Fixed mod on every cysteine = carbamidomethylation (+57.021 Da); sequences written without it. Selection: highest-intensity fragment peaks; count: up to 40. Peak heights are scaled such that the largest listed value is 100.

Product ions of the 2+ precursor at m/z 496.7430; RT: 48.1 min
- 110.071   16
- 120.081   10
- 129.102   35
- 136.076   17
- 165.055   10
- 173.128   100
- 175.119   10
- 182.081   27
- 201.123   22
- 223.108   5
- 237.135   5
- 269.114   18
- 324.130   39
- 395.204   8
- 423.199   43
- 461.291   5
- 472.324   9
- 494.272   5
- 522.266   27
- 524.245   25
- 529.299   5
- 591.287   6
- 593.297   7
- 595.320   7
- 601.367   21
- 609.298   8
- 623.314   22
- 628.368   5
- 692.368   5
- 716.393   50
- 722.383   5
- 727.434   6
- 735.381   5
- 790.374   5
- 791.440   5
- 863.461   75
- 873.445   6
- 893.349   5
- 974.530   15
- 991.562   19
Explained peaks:
175.12  y1 +R
735.38  y6
120.08  imm F
Leading candidate: AGEDGIQFR
Probability correct: 0.90
Mods: none
Elemental formula: C42H65N13O15
Cleavages seen: 2 of 8
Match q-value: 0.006
Neutral mass: 991.471 Da

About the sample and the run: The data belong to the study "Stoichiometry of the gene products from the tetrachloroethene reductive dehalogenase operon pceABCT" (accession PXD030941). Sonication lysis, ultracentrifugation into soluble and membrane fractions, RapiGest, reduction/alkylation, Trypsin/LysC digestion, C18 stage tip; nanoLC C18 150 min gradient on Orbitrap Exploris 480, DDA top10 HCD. Proteins were proteolysed with trypsin. The experiment used Orbitrap Exploris 480 as its mass spectrometer.